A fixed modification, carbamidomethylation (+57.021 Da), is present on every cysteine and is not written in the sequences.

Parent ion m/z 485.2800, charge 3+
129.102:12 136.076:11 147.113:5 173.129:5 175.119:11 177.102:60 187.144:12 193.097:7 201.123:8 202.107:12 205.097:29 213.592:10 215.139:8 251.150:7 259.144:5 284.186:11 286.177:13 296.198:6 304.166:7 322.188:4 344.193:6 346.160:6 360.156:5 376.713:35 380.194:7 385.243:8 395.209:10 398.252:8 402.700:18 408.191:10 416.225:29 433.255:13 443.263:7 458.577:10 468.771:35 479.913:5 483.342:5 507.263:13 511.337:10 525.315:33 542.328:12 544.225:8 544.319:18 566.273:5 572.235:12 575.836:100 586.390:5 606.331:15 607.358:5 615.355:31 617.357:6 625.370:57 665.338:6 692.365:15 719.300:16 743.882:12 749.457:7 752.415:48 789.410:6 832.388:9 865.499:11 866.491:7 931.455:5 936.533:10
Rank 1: GFVTIAIHAKPGSR
Assignment confidence: firm, 99%
Chemical formula: C66H108N20O17; Precursor error: -1.3 ppm; Intensity explained: 63%; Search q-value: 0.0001; Precursor neutral mass: 1452.818 Da
Peak assignments: y11(2+) at 575.84, a2 at 177.10, y12(2+) at 625.37, y7 at 752.42, y9(2+) at 468.77, y7(2+) at 376.71, y10(2+) at 525.32, y6 at 615.36, y4 at 416.23, b2 at 205.10, y5 at 544.32, y8(2+) at 433.26, internal-TIA at 286.18, internal-TI-CO at 187.14, y1 at 175.12, y8 at 865.50, y9 at 936.53, internal-VT at 201.12, internal-TI at 215.14, internal-VTIA at 385.24, internal-IH at 251.15, b3 at 304.17, internal-VT-CO at 173.13, internal-AIH at 322.19

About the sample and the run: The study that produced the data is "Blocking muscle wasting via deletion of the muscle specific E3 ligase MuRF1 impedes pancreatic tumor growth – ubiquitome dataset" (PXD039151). The sample was sourced from Mus musculus. Recorded for this sample: material: tibialis anterior muscle (pooled); extract: diGly (K-ε-GG) ubiquitin remnant peptide enrichment. Peptides were generated by digestion with trypsin. Acquisition details: instrument Orbitrap Fusion Lumos, fragmentation HCD.